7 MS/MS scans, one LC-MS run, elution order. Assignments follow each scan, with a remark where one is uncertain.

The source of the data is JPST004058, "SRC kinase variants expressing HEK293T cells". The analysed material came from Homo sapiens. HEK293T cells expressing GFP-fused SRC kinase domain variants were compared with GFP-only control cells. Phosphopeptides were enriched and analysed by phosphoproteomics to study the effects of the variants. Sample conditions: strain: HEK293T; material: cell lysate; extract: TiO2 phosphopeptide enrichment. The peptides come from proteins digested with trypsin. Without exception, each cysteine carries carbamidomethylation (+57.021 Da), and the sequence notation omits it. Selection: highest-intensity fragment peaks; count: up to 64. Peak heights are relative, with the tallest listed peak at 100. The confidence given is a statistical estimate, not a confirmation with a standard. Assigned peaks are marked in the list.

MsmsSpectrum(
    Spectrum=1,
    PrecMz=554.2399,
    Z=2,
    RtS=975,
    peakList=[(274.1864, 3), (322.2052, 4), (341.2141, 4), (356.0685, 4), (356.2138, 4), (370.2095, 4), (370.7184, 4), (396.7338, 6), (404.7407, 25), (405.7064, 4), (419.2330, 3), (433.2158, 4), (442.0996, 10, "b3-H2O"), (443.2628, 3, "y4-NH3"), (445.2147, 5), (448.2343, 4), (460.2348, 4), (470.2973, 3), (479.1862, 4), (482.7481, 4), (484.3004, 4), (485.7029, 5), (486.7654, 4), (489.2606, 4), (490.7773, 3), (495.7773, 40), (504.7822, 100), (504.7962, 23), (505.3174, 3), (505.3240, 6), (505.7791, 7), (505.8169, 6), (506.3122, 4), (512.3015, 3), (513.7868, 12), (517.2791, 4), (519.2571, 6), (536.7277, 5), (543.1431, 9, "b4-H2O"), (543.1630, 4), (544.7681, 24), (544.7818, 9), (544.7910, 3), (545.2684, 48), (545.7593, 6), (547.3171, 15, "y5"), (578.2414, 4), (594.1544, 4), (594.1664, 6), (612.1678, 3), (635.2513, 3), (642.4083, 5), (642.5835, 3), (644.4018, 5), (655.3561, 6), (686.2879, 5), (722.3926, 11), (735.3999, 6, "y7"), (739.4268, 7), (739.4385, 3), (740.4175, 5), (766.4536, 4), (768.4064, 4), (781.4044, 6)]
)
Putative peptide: EY[Phospho]STSIATR [0.90]

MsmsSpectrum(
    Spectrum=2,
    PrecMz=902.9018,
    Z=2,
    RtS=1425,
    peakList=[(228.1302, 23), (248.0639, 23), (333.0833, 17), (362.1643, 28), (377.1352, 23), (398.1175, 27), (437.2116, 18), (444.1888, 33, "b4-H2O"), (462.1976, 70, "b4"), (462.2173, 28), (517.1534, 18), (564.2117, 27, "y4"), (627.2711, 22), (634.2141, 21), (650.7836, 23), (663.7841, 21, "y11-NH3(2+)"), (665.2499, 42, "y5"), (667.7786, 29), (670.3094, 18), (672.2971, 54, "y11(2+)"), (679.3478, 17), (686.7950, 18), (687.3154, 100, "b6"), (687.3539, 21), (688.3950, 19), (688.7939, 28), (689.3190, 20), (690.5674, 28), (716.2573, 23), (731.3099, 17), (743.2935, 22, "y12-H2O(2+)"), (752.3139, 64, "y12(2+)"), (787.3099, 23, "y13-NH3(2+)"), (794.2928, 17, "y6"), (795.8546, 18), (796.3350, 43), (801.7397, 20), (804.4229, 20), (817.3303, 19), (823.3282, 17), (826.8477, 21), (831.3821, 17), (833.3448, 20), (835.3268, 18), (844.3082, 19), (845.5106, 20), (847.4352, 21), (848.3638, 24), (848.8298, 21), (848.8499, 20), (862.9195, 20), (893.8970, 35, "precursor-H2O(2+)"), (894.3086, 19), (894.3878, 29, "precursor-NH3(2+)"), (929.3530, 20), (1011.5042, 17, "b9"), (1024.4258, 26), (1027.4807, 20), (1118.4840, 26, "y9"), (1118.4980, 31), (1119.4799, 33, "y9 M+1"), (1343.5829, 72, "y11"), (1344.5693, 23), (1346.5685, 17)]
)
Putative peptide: LTSCPQPLNETSY[Phospho]SK [0.90]

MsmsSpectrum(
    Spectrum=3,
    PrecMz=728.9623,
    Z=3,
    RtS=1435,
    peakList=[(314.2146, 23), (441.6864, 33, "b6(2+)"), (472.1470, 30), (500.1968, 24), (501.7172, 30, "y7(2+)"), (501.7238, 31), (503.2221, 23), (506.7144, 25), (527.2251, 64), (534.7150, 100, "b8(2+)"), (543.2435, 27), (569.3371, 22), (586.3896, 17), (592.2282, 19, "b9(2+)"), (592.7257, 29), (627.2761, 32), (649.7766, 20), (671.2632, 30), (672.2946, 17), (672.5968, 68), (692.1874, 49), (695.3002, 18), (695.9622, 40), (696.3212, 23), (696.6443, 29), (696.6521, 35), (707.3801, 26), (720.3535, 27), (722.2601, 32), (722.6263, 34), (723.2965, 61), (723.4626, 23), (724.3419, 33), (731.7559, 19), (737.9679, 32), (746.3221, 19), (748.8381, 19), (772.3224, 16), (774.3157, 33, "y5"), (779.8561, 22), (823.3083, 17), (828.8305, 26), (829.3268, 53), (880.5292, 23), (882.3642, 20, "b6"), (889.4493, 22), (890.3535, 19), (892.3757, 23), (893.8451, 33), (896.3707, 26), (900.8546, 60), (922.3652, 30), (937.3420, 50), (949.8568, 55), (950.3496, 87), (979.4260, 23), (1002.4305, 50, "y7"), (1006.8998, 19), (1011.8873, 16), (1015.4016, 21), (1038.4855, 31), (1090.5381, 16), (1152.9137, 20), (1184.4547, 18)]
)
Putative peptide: RRPY[Phospho]NDDADIDY[Phospho]INER [0.90]

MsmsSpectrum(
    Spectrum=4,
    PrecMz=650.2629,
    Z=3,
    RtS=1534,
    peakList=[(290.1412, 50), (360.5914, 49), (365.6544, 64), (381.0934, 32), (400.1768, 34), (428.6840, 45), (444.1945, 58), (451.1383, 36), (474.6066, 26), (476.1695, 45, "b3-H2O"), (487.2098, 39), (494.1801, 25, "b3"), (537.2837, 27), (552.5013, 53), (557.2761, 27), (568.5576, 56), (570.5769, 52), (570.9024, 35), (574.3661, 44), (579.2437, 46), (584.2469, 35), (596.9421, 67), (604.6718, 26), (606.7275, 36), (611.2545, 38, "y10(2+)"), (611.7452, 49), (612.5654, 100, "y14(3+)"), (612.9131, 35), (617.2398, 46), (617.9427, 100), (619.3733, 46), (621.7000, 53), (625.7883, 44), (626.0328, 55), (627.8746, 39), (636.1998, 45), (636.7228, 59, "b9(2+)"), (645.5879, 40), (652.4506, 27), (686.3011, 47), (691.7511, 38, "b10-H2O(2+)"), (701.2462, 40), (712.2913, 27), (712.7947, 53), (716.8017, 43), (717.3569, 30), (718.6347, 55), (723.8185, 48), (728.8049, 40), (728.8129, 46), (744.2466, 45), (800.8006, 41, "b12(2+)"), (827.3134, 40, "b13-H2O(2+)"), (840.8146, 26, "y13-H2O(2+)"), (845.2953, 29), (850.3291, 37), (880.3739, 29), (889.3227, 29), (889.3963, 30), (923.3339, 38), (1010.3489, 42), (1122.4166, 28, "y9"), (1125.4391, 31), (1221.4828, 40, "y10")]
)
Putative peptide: IHY[Phospho]PHVY[Phospho]DSQAEAMK [0.90]

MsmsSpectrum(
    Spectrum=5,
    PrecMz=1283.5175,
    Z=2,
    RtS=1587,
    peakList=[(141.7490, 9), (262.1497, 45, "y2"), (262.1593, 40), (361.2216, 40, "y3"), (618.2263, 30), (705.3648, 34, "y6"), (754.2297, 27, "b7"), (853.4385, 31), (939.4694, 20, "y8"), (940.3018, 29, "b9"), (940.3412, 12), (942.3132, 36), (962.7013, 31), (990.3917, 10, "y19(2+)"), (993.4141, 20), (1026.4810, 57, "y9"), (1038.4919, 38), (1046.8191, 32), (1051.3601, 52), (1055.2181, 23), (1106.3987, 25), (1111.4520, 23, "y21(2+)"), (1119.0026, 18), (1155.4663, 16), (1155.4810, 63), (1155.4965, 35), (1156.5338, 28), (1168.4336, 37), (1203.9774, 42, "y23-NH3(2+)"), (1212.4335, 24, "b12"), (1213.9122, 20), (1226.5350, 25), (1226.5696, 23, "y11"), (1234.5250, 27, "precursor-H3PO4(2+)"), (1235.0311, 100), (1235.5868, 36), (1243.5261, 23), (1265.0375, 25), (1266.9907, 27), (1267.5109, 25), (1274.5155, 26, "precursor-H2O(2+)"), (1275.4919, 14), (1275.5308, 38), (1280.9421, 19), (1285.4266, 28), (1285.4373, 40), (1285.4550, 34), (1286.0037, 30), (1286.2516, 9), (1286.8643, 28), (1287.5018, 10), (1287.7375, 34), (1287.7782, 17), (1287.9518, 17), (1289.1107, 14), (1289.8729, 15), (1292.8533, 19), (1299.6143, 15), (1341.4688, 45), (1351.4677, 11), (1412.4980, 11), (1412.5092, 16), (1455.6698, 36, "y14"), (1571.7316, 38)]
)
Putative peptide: AADSQNS[Phospho]GEGNTGAAESSFSQEVSR [0.65] or AADS[Phospho]QNSGEGNTGAAESSFSQEVSR [0.35]

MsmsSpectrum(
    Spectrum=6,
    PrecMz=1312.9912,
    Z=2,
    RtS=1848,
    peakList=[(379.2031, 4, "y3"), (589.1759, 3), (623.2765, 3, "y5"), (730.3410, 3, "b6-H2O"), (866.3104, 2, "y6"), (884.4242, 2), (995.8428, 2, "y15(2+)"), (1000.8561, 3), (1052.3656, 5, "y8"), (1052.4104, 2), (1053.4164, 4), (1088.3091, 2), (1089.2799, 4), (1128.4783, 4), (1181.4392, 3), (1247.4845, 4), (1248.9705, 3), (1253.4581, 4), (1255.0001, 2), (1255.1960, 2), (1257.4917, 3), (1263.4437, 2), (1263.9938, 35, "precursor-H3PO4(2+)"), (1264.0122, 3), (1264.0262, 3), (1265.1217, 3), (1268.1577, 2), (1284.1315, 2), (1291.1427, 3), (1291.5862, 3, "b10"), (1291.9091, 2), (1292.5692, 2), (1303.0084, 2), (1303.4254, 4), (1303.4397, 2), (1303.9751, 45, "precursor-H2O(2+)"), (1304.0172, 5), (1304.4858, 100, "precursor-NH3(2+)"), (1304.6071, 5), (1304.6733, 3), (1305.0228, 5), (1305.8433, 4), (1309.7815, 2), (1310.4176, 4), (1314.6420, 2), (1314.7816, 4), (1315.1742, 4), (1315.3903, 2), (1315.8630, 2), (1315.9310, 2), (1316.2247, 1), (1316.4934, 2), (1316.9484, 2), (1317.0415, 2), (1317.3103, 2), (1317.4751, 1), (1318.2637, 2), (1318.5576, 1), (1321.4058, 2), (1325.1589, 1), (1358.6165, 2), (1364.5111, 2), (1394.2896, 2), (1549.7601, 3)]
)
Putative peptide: ENVEYIEREES[Phospho]DGEY[Phospho]DEFGR [0.90]

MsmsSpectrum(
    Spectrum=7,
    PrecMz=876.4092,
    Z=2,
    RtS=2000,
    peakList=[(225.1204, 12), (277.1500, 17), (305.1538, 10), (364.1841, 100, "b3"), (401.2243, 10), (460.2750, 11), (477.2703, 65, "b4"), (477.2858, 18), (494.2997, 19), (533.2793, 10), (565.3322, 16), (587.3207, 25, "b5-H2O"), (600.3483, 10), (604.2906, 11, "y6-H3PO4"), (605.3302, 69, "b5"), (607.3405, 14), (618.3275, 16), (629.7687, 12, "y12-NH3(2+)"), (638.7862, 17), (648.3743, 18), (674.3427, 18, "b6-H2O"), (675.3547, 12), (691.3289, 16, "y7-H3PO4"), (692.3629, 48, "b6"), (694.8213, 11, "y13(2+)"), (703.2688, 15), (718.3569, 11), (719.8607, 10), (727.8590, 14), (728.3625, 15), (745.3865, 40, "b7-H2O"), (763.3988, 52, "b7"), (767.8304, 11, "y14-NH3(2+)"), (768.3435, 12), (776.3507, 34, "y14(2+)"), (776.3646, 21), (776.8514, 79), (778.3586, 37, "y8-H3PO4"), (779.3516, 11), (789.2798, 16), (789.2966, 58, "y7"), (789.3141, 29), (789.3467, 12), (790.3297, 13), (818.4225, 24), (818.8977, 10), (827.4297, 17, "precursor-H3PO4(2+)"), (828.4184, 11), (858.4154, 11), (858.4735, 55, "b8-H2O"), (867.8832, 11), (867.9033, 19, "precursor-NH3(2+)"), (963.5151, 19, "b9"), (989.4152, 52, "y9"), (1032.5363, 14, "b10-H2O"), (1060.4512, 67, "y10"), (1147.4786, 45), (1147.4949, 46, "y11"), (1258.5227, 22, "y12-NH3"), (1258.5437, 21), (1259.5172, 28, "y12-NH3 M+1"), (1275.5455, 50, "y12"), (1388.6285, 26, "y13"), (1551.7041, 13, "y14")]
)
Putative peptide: TVYLQSALSSSTS[Phospho]AEK [0.45] or TVYLQSALSSST[Phospho]SAEK [0.25] or TVYLQSALSSS[Phospho]TSAEK [0.20] or TVYLQSALSS[Phospho]STSAEK [0.10]